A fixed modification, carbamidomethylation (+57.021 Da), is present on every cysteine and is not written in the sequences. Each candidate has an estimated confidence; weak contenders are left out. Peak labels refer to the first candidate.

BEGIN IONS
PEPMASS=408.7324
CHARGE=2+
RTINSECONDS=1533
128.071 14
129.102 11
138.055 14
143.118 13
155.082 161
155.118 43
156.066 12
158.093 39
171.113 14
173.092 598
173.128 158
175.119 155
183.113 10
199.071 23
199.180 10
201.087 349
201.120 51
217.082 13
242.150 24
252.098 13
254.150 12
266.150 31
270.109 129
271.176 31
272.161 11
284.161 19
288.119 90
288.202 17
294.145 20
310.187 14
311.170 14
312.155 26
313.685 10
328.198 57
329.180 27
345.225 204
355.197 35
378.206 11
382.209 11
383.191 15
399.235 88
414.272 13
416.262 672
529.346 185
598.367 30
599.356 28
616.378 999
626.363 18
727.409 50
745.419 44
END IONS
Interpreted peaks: 143.118 -> int(GL-28) | 158.093 -> y1-17 | 171.113 -> int(GL) | 173.092 -> a2 | 175.119 -> y1 | 199.071 -> int(ES-18) | 201.087 -> b2 | 217.082 -> int(ES) | 242.150 -> int(IAG) | 254.150 -> int(SIA-18) | 270.109 -> b3-18 | 271.176 -> y2-17 | 272.161 -> int(SIA) | 288.119 -> b3 | 288.202 -> y2 | 328.198 -> y3-17 | 329.180 -> int(SIAG) | 345.225 -> y3 | 383.191 -> b4-18 | 399.235 -> y4-17 | 416.262 -> y4 | 529.346 -> y5 | 598.367 -> y6-18 | 599.356 -> y6-17 | 616.378 -> y6 | 727.409 -> y7-18 | 745.419 -> y7
Top candidate: AESIAGLR
Confidence: confident, 99%
Chemical formula: C34H61N11O12 | Monoisotopic mass: 815.4501 Da | Precursor mass error: +0.2 ppm | Matched intensity: 84% | Stretches of unproven order: none

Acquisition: Fragmentation was done with HCD. The peptides are synthetic standards.